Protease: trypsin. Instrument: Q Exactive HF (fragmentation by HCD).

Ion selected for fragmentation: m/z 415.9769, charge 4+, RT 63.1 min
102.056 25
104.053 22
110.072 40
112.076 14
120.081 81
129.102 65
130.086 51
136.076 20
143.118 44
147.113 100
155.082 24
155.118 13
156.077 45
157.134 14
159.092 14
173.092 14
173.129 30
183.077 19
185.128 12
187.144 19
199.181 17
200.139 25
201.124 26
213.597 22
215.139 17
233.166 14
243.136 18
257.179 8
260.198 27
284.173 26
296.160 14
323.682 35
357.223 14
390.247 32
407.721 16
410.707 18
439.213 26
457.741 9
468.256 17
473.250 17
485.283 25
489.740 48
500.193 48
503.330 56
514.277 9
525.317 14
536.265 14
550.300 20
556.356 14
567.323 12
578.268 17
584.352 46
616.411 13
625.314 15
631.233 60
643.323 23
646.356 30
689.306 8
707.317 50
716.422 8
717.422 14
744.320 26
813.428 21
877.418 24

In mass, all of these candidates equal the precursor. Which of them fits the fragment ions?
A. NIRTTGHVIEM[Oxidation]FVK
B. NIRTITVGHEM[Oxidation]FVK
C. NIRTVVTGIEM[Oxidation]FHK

Choice C, NIRTVVTGIEM[Oxidation]FHK.

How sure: 99%
Assigned peaks: immonium E at 102.056, immonium M at 104.053, immonium H at 110.072, immonium F at 120.081, y1-H2O at 129.102, y1-NH3 at 130.086, y1 at 147.113, a2 at 200.139, y2 at 284.173, int RTV at 357.223, y6++ at 410.707, y7++ at 439.213, y8-CH4SO++ at 457.741, b4-NH3 at 468.256, b4 at 485.283, y8++ at 489.740, y4-CH4SO at 514.277, a5 at 556.356, b5-NH3 at 567.323, y4 at 578.268, b5 at 584.352, y5-CH4SO at 643.323, y5-H2O at 689.306, y5 at 707.317, y7-CH4SO at 813.428, y7 at 877.418